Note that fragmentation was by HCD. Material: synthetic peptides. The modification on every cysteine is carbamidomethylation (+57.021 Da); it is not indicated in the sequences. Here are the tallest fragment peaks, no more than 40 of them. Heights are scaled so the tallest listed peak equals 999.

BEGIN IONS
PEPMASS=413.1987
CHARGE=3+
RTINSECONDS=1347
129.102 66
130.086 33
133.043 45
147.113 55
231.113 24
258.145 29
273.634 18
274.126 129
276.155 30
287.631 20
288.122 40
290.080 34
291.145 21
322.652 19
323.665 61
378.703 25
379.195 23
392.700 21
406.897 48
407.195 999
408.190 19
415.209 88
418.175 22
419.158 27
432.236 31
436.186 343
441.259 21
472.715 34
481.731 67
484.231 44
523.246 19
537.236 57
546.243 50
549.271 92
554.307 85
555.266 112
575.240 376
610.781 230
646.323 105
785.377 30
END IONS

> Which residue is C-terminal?
It is lysine (K).

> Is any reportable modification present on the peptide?
No, there is none to report.

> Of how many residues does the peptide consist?
It contains 9 residues.

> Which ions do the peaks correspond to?
129.102 y1-H2O, 130.086 y1-NH3, 133.043 immonium C(cam), 147.113 y1, 258.145 y2-H2O, 276.155 y2, 287.631 b4-H2O^2+, 288.122 b4-NH3^2+, 290.080 int CE, 323.665 y5^2+, 392.700 b6-H2O^2+, 407.195 precursor-H2O^3+, 415.209 b3-NH3, 418.175 y3-H2O, 419.158 y3-NH3, 432.236 b3, 436.186 y3, 472.715 b7-H2O^2+, 481.731 y7^2+, 537.236 b8-H2O^2+, 546.243 b8^2+, 549.271 y4, 555.266 y8^2+, 575.240 b4-NH3, 646.323 y5, 785.377 b6-NH3

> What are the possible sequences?
QFRCPLCEK
Reliability: near certain, 99%
Alternative assignments: n/a

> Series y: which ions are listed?
y1, y2, y3, y4, y5, y7 and y8.

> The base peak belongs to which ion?
Identity of m/z 407.195: precursor-H2O^3+ - the whole peptide after loss of water.

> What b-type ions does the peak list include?
b3 and b8.